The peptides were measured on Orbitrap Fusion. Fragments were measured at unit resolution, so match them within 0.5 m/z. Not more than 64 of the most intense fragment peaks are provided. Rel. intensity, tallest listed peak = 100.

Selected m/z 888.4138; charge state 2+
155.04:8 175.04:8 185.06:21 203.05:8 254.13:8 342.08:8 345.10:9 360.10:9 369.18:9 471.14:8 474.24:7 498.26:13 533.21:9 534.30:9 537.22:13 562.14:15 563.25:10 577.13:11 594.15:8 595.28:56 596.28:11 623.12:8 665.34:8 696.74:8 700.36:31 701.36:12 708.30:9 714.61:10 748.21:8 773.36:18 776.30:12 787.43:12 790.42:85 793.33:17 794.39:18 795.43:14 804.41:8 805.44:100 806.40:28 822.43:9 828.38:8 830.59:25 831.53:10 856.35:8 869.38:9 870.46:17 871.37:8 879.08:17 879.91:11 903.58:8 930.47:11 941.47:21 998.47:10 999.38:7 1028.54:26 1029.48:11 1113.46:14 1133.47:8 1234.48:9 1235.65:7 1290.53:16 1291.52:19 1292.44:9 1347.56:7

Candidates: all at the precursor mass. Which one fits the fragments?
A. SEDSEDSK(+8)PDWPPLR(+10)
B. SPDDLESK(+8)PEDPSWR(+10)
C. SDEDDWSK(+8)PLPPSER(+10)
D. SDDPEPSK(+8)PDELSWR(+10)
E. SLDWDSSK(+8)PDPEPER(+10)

Answer: C
b and y ions that find a matching peak: 3 for A, 1 for B, 14 for C, 4 for D and 2 for E.

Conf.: almost certain
Peaks accounted for: 805.44 [y7] | 595.28 [y5] | 806.40 [y7 isotope] | 1028.54 [y9] | 941.47 [y8] | 185.06 [y1 or b2-H2O] | 562.14 [b5] | 498.26 [y4] | 787.43 [y7-H2O or y13^2] | 596.28 [y5 isotope] | 1029.48 [y9 isotope] | 708.30 [y6] | 175.04 [a2] | 665.34 [y11^2] | 203.05 [b2] | 748.21 [b6] | 471.14 [y8^2] | 1347.56 [a12]